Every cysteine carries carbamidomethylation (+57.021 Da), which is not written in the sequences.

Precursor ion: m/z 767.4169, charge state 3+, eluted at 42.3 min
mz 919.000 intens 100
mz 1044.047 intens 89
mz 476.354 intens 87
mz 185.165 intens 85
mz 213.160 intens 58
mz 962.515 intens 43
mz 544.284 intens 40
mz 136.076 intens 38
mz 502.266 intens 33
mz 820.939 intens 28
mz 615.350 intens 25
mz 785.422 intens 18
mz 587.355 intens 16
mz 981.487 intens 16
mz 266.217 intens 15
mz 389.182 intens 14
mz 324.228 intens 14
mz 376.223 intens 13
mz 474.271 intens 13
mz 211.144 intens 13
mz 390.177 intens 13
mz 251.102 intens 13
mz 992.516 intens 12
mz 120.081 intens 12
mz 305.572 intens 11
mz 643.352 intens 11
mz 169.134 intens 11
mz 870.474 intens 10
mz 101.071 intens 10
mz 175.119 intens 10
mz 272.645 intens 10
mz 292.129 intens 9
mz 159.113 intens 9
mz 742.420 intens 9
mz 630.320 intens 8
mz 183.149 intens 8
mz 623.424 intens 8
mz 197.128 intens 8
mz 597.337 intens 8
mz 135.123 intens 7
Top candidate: IVYSPVAGTRPSESIVVPGNTR selected as M+1 [0.40]
Identified fragments: [(919.000, "y18(2+)"), (1044.047, "y20(2+)"), (185.165, "a2"), (213.160, "b2"), (962.515, "y19(2+)"), (544.284, "y5"), (136.076, "Imm-Y"), (820.939, "y16(2+)"), (785.422, "y15(2+)"), (376.223, "b3"), (251.102, "int(YS)"), (643.352, "y6"), (169.134, "int(PV-CO)"), (870.474, "y17(2+)"), (175.119, "y1"), (272.645, "y5(2+)"), (742.420, "y7"), (197.128, "int(PV)")]

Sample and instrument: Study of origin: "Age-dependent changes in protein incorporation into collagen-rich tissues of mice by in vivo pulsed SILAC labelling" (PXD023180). Organism(s): Mus musculus. Conditions of this sample: treatment: pulsed SILAC heavy lysine diet. Digest: trypsin. Fragmentation used: HCD.